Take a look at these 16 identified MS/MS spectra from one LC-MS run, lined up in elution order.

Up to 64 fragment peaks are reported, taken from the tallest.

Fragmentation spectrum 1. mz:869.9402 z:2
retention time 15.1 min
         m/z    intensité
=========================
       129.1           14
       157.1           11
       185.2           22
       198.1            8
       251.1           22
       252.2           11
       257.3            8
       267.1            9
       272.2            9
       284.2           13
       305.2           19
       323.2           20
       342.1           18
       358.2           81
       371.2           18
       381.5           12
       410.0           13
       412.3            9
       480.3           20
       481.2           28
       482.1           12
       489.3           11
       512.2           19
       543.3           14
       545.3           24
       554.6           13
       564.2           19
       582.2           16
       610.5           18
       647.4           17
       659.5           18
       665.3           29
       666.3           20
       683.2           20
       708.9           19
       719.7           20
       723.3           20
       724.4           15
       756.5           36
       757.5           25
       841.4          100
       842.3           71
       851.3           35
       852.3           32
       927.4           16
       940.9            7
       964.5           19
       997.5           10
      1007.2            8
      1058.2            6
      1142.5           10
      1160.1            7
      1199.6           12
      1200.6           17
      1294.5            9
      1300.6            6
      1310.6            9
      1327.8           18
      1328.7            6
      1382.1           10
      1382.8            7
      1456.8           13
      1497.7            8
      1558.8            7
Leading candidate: SPVQQSNALSGGPGTPGGK
Probability correct: 0.90
Bonds covered: 6 of 18
Observed mass: 1737.866 Da
What each peak is: 358.2 y4 | 185.2 b2 | 723.3 b7-H2O | 512.2 a5 | 610.5 b6-NH3 | 1327.8 y15 | 927.4 y11 | 129.1 y1-H2O | 284.2 b3 | 1199.6 y14 | 157.1 a2 | 412.3 b4 | 1310.6 y15-NH3 | 1328.7 y15 isotope

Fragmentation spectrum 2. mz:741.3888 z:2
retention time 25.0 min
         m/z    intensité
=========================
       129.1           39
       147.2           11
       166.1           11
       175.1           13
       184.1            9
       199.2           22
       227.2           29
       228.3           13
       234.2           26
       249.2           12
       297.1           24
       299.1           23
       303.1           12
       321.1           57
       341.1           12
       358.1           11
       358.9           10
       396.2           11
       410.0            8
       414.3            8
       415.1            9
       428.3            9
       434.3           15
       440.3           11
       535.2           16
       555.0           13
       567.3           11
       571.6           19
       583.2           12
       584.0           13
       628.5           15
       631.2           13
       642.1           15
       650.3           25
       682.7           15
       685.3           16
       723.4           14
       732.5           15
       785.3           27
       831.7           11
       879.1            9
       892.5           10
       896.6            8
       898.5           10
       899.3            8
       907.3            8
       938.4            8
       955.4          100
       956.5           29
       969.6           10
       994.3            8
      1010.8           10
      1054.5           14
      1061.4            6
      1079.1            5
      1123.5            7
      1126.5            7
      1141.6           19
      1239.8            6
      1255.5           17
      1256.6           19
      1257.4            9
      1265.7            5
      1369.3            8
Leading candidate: ILNSVGIETDQHR
Probability correct: 0.99
Bonds covered: 8 of 12
Observed mass: 1480.763 Da
What each peak is: 955.4 y8 | 956.5 y8 isotope | 227.2 b2 | 785.3 y6 | 199.2 a2 | 1141.6 y10 | 1255.5 y11 | 732.5 precursor-H2O++ | 628.5 y11++ | 1054.5 y9 | 175.1 y1 | 341.1 b3 | 567.3 b6-NH3 | 440.3 y3 | 898.5 y7 | 428.3 b4 | 938.4 y8-NH3 | 1123.5 y10-H2O

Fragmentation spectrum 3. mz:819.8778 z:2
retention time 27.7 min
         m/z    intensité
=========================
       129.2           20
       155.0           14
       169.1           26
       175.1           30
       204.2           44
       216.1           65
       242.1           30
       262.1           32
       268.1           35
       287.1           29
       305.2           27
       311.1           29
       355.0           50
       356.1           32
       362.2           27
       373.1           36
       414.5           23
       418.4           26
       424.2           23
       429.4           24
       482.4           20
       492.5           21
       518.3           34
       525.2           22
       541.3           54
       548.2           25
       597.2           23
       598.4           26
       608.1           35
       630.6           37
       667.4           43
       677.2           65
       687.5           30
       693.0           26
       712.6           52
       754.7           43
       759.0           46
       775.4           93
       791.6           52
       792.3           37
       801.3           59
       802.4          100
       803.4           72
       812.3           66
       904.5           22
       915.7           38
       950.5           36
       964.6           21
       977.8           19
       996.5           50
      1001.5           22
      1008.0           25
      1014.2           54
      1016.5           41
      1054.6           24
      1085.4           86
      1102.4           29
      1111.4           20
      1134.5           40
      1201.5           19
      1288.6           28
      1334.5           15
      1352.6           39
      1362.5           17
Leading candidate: SQAPGLAMASM[Oxidation]ESGGTK
Probability correct: 0.85
Bonds covered: 7 of 16
Observed mass: 1637.741 Da
What each peak is: 1085.4 y11 | 812.3 y8 | 216.1 b2 | 1014.2 y10 | 712.6 y15++ | 1352.6 y14 | 287.1 b3 | 362.2 y4 | 305.2 y3 | 597.2 a7 | 424.2 b5-NH3 | 1334.5 b14

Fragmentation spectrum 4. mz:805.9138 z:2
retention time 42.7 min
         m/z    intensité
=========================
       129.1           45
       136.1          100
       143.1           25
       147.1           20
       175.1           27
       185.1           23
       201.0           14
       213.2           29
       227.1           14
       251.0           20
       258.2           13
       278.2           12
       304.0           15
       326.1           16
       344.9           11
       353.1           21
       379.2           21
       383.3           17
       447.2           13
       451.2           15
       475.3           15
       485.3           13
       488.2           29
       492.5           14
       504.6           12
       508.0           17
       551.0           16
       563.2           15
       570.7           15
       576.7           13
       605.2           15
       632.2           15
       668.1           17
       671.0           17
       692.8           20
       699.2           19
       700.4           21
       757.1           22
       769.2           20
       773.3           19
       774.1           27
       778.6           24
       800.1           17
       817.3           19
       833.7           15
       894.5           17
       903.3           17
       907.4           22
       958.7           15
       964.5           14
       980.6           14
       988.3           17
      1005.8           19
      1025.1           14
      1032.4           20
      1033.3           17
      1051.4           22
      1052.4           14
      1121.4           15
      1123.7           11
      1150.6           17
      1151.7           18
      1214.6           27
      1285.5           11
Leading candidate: VLLAYSGGPSSSAM[Oxidation]VR
Probability correct: 0.99
Bonds covered: 8 of 15
Observed mass: 1609.813 Da
What each peak is: 136.1 imm Y | 213.2 b2 | 1214.6 y12 | 175.1 y1 | 185.1 a2 | 907.4 y9 | 1051.4 y11 | 379.2 b4-H2O | 1032.4 b11 | 326.1 b3 | 1052.4 y11 isotope | 964.5 y10 | 1285.5 y13

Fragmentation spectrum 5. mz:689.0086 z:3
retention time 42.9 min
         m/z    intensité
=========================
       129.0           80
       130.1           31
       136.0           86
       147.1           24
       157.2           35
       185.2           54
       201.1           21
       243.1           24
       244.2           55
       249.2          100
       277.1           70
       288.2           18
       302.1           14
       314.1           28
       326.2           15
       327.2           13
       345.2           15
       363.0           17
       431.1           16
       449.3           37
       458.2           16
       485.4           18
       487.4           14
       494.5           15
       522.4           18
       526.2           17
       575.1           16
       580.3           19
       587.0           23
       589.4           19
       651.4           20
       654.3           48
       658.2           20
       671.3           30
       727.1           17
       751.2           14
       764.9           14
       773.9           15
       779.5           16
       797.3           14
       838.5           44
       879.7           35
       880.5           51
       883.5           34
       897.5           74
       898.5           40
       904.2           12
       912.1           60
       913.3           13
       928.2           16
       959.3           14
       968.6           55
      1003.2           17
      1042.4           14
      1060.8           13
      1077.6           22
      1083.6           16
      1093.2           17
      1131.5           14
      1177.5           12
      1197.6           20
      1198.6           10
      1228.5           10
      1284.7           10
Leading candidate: IYIEGYENGEPEGELKPK
Probability correct: 0.99
Bonds covered: 11 of 17
Observed mass: 2064.004 Da
What each peak is: 249.2 a2 | 136.0 imm Y | 129.0 y1-H2O | 897.5 y8 | 277.1 b2 | 244.2 y2 | 654.3 y6-NH3 | 838.5 y15++ | 898.5 y8 isotope | 449.3 y8++ | 671.3 y6 | 147.1 y1 | 243.1 y4++ | 1197.6 y11 | 651.4 y17+++ | 485.4 y4 | 1083.6 y10 | 773.9 y14++ | 764.9 y14-H2O++ | 1198.6 y11 isotope

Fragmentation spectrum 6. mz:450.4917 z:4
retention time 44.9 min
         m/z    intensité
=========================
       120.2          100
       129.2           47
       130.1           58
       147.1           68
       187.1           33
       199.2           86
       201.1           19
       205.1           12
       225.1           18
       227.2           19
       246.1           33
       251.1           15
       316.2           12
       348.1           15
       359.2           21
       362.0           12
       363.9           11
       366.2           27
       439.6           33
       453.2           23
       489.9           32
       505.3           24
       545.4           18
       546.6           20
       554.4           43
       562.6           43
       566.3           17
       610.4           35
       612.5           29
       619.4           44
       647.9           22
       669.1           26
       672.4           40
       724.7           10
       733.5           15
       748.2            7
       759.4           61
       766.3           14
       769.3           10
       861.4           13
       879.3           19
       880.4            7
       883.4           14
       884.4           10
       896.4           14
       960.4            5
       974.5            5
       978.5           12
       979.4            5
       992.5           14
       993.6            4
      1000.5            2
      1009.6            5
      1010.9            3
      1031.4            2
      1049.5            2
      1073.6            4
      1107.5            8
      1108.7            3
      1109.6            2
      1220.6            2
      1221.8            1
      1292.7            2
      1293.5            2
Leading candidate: FGEEIGRLQHASDLVK
Probability correct: 0.99
Bonds covered: 8 of 15
Observed mass: 1797.938 Da
What each peak is: 120.2 imm F | 147.1 y1 | 187.1 b2-H2O | 246.1 y2 | 612.5 y11++ | 669.1 y12++ | 359.2 y3 | 733.5 y13++ | 992.5 y9-H2O | 316.2 b3-H2O | 205.1 b2 | 769.3 y7 | 993.6 y9-H2O isotope | 1220.6 b11-H2O | 1221.8 b11-H2O isotope

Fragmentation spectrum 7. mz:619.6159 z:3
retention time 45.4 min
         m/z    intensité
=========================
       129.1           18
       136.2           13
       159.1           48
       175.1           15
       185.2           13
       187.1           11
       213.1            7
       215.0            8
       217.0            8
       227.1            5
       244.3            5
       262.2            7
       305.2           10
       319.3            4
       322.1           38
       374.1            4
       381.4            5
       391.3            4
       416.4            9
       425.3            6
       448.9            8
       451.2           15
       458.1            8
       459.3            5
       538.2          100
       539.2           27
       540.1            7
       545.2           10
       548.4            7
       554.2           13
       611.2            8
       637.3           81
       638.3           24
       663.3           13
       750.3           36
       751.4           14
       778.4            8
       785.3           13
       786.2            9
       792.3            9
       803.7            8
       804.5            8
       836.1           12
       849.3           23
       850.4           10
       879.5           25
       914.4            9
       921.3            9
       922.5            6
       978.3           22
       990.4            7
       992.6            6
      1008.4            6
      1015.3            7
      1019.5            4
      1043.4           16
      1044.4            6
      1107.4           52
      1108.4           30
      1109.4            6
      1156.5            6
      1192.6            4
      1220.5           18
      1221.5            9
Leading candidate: SVDRM[Oxidation]EDEELVSEFR
Probability correct: 0.99
Bonds covered: 11 of 14
Observed mass: 1855.826 Da
What each peak is: 538.2 y4 | 637.3 y5 | 1107.4 b9 | 159.1 a2 | 322.1 y2 | 750.3 y6 | 1108.4 b9 isotope | 539.2 y4 isotope | 879.5 y7 | 638.3 y5 isotope | 849.3 b7 | 978.3 b8 | 1220.5 b10 | 175.1 y1 | 451.2 y3 | 751.4 y6 isotope | 554.2 b9++ | 836.1 y13++ | 187.1 b2 | 545.2 b9-H2O++ | 305.2 y2-NH3 | 850.4 b7 isotope | 1221.5 b10 isotope | 458.1 b4 | 778.4 y12++ | 611.2 b10++ | 990.4 y8-H2O | 1008.4 y8 | 425.3 b7++ | 319.3 y5++

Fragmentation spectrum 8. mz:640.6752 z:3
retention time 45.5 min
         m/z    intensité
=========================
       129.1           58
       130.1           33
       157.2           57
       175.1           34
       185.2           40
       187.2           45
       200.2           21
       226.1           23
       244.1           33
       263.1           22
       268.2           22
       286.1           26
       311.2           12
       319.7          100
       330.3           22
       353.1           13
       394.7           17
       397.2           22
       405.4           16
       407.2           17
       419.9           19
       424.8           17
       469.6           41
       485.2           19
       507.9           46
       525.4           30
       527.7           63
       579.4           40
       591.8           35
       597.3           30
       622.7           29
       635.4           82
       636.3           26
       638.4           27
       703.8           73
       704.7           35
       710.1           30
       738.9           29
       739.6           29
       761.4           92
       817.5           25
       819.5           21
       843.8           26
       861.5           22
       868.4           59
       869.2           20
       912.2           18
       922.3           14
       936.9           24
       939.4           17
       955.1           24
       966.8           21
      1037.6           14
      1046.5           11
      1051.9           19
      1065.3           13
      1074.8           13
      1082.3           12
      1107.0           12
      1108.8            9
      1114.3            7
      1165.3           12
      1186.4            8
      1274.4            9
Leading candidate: ALTIDHSQPFGDLPRPR
Probability correct: 0.99
Bonds covered: 10 of 16
Observed mass: 1919.004 Da
What each peak is: 761.4 y13++ | 635.4 y11++ | 703.8 y12++ | 527.7 y9++ | 868.4 y15++ | 157.2 a2 or y1-H2O | 507.9 y13+++ | 469.6 y12+++ | 579.4 y15+++ | 185.2 b2 | 591.8 y10++ | 175.1 y1 | 525.4 y4 | 638.4 y5 | 286.1 b3 | 263.1 y4++ | 268.2 b3-H2O | 424.8 b8-H2O++ | 1037.6 y9-NH3

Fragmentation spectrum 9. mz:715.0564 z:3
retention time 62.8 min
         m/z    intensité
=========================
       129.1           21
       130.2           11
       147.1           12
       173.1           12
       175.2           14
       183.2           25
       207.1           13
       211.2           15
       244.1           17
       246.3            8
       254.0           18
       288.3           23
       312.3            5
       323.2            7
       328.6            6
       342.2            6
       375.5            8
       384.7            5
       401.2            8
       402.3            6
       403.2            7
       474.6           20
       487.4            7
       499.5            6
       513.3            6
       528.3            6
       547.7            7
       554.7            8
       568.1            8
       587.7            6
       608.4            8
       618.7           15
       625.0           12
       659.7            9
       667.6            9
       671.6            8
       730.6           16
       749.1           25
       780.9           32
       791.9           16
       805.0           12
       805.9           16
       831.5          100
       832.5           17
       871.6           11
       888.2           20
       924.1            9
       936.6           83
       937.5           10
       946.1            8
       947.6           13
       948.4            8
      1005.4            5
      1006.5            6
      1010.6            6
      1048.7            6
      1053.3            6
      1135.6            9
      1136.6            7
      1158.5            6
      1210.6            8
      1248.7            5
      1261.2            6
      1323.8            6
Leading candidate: GTLPITTSITPLMSSTNRPR
Probability correct: 0.90
Bonds covered: 6 of 19
Observed mass: 2142.147 Da
What each peak is: 831.5 y15++ | 936.6 y17++ or b18++ | 780.9 y14++ | 888.2 y16++ | 244.1 a3 | 730.6 y13++ or y6 | 175.2 y1 | 554.7 y15+++ | 487.4 y13+++ | 1158.5 y10

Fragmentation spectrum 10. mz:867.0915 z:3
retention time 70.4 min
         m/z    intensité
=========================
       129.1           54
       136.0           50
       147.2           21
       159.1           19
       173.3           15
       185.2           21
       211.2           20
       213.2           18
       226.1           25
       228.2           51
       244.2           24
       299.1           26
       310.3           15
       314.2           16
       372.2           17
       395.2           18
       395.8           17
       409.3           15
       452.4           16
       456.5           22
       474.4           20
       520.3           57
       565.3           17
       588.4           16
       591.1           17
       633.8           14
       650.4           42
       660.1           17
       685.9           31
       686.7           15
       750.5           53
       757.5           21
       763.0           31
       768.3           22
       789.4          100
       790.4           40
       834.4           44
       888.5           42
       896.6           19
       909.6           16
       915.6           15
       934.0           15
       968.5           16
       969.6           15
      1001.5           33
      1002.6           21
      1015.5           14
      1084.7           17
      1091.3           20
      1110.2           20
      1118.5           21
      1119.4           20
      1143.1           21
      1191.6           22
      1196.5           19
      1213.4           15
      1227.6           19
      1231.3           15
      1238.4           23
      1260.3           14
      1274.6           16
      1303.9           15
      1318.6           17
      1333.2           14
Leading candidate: M[Oxidation]ESQSEYRDIDEVIVPTAPLYK
Probability correct: 0.90
Bonds covered: 10 of 21
Observed mass: 2598.253 Da
What each peak is: 789.4 y7 | 520.3 y4 | 129.1 y1-H2O | 750.5 b12++ | 136.0 imm Y | 888.5 y8 | 790.4 y7 isotope | 1001.5 y9 | 685.9 b11++ | 1238.4 b10-NH3 | 1118.5 y19++ | 1002.6 y9 isotope | 147.2 y1 | 1227.6 b21++ or a10 | 395.2 y7++ | 591.1 y5 | 310.3 y2

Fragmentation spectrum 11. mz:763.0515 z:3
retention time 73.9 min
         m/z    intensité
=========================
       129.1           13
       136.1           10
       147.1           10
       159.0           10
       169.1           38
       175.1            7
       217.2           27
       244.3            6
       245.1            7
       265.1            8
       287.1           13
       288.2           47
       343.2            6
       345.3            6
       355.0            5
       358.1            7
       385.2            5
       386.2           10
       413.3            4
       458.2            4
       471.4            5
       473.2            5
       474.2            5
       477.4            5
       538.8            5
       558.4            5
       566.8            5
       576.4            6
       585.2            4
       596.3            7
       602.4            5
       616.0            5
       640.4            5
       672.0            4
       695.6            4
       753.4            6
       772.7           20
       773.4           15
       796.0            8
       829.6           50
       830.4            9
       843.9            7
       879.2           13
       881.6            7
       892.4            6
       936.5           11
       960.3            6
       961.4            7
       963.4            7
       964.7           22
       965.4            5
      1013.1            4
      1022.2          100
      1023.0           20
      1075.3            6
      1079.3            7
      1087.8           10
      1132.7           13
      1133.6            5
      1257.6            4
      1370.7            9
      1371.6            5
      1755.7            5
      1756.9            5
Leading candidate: LMDGNVITYESTFVSARDIR
Probability correct: 0.99
Bonds covered: 9 of 19
Observed mass: 2286.133 Da
What each peak is: 1022.2 y18++ | 829.6 y14++ or b15++ | 288.2 y2 | 217.2 a2 | 964.7 y17++ | 772.7 y13++ | 879.2 y15++ | 136.1 imm Y | 386.2 y3-NH3 | 1087.8 y19++ | 175.1 y1 | 245.1 b2 | 963.4 y8 | 576.4 y10++ | 385.2 y3-H2O | 1013.1 y18-H2O++

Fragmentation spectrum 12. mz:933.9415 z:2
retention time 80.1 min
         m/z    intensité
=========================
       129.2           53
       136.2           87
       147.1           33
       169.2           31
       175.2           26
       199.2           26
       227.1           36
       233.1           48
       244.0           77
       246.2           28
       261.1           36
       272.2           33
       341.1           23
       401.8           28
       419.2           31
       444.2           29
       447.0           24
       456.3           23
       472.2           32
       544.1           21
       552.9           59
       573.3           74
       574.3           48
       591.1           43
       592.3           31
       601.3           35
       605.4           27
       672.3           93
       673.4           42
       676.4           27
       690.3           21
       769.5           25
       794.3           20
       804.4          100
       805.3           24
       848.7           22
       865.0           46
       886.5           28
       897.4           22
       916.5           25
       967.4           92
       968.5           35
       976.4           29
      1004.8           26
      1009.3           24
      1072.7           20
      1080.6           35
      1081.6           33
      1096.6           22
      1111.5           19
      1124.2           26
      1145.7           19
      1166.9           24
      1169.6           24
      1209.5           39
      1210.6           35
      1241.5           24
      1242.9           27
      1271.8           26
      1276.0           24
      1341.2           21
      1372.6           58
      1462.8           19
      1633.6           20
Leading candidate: YAPYYELYGAAVMEAR
Probability correct: 0.99
Bonds covered: 8 of 15
Observed mass: 1865.868 Da
What each peak is: 804.4 y8 | 967.4 y9 | 1372.6 y12 | 1209.5 y11 | 968.5 y9 isotope | 1080.6 y10 | 1210.6 y11 isotope | 246.2 y2 | 605.4 y5 or y11++ | 676.4 y6 | 175.2 y1 | 805.3 y8 isotope

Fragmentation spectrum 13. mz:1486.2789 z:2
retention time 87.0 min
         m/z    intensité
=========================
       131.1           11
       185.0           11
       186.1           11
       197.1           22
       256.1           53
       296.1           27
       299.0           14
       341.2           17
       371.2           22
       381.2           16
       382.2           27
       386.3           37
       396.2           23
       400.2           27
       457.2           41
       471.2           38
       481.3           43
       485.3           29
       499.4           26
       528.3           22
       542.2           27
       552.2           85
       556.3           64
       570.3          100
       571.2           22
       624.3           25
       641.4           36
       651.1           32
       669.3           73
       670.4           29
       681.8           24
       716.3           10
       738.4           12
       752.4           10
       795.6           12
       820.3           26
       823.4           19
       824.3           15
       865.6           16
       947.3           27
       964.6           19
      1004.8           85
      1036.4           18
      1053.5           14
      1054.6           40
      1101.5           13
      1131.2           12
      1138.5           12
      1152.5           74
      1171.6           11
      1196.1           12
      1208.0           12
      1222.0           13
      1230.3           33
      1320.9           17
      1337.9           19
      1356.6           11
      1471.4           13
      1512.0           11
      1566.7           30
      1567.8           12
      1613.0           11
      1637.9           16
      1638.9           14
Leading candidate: AIAVSAGVPVVPGTDAPISCLTEAKEFSNK
Probability correct: 0.90
Bonds covered: 14 of 29
Observed mass: 2970.543 Da
What each peak is: 570.3 b7 | 552.2 b7-H2O | 1004.8 y19++ | 1152.5 y22++ | 669.3 b8 | 256.1 b3 | 641.4 a8 | 1230.3 y24++ | 651.1 b8-H2O | 1566.7 y14 | 485.3 a6 | 670.4 b8 isotope | 542.2 a7 | 624.3 y5 | 571.2 b7 isotope | 823.4 y7 | 964.6 b11 | 1036.4 y9-NH3 | 1637.9 y15 | 865.6 b10 | 1638.9 y15 isotope | 1053.5 y9 | 738.4 a9 | 1567.8 y14 isotope | 185.0 b2 | 1356.6 y12 | 752.4 y6

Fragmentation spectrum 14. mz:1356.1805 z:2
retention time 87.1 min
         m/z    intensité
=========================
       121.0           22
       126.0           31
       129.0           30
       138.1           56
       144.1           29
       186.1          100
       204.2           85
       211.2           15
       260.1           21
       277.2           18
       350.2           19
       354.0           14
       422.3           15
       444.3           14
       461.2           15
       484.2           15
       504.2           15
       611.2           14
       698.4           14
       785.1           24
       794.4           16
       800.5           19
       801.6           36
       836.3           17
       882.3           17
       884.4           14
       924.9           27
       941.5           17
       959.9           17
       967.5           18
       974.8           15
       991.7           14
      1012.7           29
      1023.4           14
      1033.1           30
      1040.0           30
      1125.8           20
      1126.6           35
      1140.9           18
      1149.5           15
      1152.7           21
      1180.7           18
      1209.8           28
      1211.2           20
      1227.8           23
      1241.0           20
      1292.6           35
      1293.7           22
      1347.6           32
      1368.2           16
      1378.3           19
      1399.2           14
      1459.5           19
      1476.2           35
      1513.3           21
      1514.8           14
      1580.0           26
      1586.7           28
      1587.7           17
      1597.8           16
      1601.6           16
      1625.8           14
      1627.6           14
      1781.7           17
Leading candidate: IYIASVHQDLSDEDIKSVFEAFGK
Probability correct: 0.99
Bonds covered: 11 of 23
Observed mass: 2710.346 Da
What each peak is: 186.1 y2-H2O | 204.2 y2 | 1347.6 precursor-H2O++ | 129.0 y1-H2O | 1033.1 y18++ | 1012.7 y9 | 1586.7 b14 | 1209.8 b11-H2O | 1227.8 b11 | 1152.7 y21-H2O++ | 1125.8 y10 | 277.2 b2 | 1140.9 b10 | 1587.7 b14 isotope | 461.2 b4 | 422.3 y4 | 698.4 y6 | 884.4 y8

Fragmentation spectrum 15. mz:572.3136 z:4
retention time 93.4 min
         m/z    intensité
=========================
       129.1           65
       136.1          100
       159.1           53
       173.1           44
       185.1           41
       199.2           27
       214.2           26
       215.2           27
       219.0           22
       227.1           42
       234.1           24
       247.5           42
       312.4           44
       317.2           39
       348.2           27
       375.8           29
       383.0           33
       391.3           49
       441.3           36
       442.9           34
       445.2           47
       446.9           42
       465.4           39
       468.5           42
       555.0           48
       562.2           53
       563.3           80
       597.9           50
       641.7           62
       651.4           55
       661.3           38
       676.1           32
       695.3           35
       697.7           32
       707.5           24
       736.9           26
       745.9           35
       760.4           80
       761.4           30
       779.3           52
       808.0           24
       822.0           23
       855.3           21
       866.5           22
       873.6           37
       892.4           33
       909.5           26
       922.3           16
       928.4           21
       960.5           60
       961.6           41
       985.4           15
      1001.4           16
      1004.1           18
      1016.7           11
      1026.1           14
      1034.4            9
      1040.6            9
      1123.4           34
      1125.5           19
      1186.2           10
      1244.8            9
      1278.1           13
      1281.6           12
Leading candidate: DIHTLAQLISAYSLVDAEKAK
Probability correct: 0.99
Bonds covered: 11 of 20
Observed mass: 2285.225 Da
What each peak is: 136.1 imm Y | 760.4 y7 | 129.1 y1-H2O | 960.5 y9 | 651.4 b6 | 562.2 y10++ | 779.3 b7 | 597.9 y11++ | 446.9 b8++ | 961.6 y9 isotope | 661.3 y6 | 873.6 y8 | 1123.4 y10 | 892.4 b8 | 697.7 y13++ | 348.2 b3-H2O | 234.1 b4++ | 707.5 b13++ | 1026.1 b19-H2O++ | 1281.6 y12

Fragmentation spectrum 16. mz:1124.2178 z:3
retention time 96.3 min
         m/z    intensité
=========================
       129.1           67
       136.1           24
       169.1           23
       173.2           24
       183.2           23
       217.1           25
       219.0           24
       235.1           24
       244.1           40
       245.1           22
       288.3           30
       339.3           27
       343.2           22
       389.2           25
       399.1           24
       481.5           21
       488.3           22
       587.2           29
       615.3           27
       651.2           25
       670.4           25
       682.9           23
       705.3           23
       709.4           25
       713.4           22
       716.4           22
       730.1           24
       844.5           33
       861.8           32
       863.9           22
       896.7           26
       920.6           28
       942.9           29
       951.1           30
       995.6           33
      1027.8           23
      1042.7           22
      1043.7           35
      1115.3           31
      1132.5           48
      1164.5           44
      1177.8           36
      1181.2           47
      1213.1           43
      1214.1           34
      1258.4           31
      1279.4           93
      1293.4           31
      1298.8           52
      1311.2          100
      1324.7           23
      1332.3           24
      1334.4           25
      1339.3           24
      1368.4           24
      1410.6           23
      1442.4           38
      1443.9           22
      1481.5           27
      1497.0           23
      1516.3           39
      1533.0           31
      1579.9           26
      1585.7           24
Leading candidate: MITAAYVPVPTYHSLFPDSM[Oxidation]TSTQPLFPSR
Probability correct: 0.90
Bonds covered: 10 of 29
Observed mass: 3369.632 Da
What each peak is: 1311.2 y23++ | 1164.5 y20++ | 1213.1 y21++ | 1442.4 y25++ | 1043.7 b10 | 844.5 y7 | 920.6 y16++ | 1579.9 y14 | 896.7 b16++ | 651.2 b6 | 217.1 a2 | 389.2 a4 | 399.1 b4-H2O | 136.1 imm Y | 716.4 y6 | 863.9 y15++ | 488.3 b5

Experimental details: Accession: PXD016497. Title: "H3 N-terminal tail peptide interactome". The sample comes from Xenopus laevis. The study asks why the histone variant H3.3, and in particular its serine 31, is required for Xenopus gastrulation. Biotinylated H3.3 N-terminal tail peptides (wild type, S31A, phospho-mimic S31D) were used as baits in pull-downs from interphase or mitotic Xenopus egg extracts to identify proteins attracted or repelled by the S31 change. Sample details: material: egg extract; extract: biotinylated H3.3 N-terminal tail peptide pull-down, streptavidin beads. Digestion was done with trypsin. Data were collected with HCD fragmentation on Orbitrap Fusion. The fragment scans are low resolution (about ±0.5 m/z).